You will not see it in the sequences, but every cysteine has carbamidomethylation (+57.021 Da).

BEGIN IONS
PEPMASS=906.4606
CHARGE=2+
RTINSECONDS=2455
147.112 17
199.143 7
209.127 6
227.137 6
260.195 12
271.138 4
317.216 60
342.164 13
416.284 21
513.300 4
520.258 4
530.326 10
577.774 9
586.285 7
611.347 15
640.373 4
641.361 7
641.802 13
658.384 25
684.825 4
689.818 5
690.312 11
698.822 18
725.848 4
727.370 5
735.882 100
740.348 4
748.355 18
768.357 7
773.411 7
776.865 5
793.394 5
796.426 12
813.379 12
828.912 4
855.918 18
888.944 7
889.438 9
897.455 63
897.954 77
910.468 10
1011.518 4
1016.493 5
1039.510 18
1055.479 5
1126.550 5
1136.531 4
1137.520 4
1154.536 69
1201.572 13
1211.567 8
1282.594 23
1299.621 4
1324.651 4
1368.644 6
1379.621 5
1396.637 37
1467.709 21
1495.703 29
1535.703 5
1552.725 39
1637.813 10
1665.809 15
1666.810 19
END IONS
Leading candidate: (+42.01)-LADLRGQNEDQNVGIK 0.65
Observed mass: 1810.907 Da
Peaks accounted for: 147.112 y1 | 260.195 y2 | 317.216 y3 | 416.284 y4 | 530.326 y5 | 658.384 y6 | 773.411 y7 | 1016.493 y9 | 1201.572 y11 | 735.882 y13++ | 793.394 y14++ | 828.912 y15++ | 227.137 b2 | 342.164 b3 | 611.347 b5 | 796.426 b7 | 910.468 b8 | 1039.510 b9 | 520.258 b9++ | 1154.536 b10 | 577.774 b10++ | 1282.594 b11 | 641.802 b11++ | 1396.637 b12 | 698.822 b12++ | 1495.703 b13 | 748.355 b13++ | 1552.725 b14 | 776.865 b14++ | 1665.809 b15 | 513.300 y5-NH3 | 641.361 y6-NH3 | 1126.550 y10-H2O | 727.370 y13-NH3++ | 209.127 b2-H2O | 1136.531 b10-H2O | 1379.621 b12-NH3 | 689.818 b12-H2O++ | 690.312 b12-NH3++ | 1535.703 b14-NH3 | 768.357 b14-NH3++ | 199.143 a2 | 1011.518 a9 | 1368.644 a12 | 1467.709 a13 | 1637.813 a15 | 897.455 precursor-H2O++ | 897.954 precursor-NH3++ | 271.138 int(NVG) | 1666.810 b15 isotope

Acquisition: Proteins were subjected to digestion with trypsin. Fragmentation: HCD; instrument: Orbitrap Fusion Lumos.